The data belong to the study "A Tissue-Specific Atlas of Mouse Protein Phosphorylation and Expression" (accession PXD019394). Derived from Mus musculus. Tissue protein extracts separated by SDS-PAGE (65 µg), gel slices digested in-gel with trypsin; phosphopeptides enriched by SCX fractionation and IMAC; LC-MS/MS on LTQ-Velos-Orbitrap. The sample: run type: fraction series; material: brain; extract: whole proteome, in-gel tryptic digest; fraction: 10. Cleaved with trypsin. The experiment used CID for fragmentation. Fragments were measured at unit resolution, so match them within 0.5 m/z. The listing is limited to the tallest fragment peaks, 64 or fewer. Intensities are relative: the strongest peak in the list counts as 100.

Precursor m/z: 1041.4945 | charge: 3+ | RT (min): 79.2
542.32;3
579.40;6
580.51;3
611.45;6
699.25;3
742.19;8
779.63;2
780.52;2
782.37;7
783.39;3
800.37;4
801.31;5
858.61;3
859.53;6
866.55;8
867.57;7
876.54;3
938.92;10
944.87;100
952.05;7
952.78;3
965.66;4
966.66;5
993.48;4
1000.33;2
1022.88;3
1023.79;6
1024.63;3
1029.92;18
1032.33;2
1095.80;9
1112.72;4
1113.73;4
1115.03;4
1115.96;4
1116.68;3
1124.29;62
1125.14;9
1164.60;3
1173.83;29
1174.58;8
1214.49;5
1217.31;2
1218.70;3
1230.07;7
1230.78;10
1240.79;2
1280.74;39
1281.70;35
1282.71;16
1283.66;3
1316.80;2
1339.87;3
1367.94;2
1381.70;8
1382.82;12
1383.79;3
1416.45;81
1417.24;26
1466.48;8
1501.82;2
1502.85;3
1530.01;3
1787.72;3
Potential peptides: {"QYPC[Propionamide]TLVGTWNTWYGEQDQAVHLWR": "85%"}
PTMs: propionamide on C4 | Molecular formula: C143H200N38O40S | Theoretical neutral mass: 3121.4505 Da | Mass error: +3.6 ppm | Matched intensity: 55% | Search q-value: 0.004 | Taxon: Mus musculus | Stretches of unproven order: Q1-Y2, T9-W10, N11-W13, Y14-V21, H22-L23, W24-R25
Fragment ions:
ion	m/z
y4	611.45
b7	876.54
y23-NH3^3 or y23-H2O^3	938.92
y23^3	944.87
y15^2	952.05
y17^2	1095.80
y18^2	1124.29
y19^2	1173.83
y20^2	1230.07
y21^2	1280.74
y22^2	1367.94
b23^2	1381.70
y23^2	1416.45
y12	1501.82